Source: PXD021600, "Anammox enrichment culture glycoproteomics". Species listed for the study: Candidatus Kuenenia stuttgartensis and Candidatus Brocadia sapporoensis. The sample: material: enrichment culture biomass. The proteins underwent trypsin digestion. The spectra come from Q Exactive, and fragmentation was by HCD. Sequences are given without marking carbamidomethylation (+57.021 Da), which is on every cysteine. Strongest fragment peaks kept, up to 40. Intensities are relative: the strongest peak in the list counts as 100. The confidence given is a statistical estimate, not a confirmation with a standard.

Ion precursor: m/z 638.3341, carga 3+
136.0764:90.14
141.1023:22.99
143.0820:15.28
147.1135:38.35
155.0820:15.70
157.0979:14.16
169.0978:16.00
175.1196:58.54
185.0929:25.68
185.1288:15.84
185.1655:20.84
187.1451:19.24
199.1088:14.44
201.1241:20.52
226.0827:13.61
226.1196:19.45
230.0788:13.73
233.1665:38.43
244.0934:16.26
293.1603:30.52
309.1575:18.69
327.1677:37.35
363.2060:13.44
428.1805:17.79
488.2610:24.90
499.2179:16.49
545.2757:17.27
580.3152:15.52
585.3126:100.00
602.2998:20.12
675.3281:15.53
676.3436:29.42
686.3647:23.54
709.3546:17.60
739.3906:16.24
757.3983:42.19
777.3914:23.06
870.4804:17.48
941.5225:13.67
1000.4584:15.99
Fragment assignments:
- 143.0820: b2
- 155.0820: int(PG)
- 157.0979: int(SP-CO)
- 175.1196: y1
- 185.0929: int(SP)
- 185.1288: int(AI)
- 199.1088: int(TP)
- 201.1241: int(IS)
- 226.0827: int(NE-H2O)
- 226.1196: b3-H2O
- 244.0934: int(NE)
- 293.1603: y6^2
- 327.1677: b4-H2O
- 428.1805: int(PSNE)
- 488.2610: y5
- 499.2179: int(PSNEA)
- 585.3126: y6
- 686.3647: y7
- 739.3906: y8-H2O
- 757.3983: y8
- 870.4804: y9
- 941.5225: y10
Matches:
#1 AATTISPSNEAIATPGAANR: high, 90%
Elemental formula: C79H133N25O30
Mass error: +8.1 ppm
Protein: Uncharacterized protein (KsCSTR_02750, Q1PY46)
Organism: Kuenenia stuttgartiensis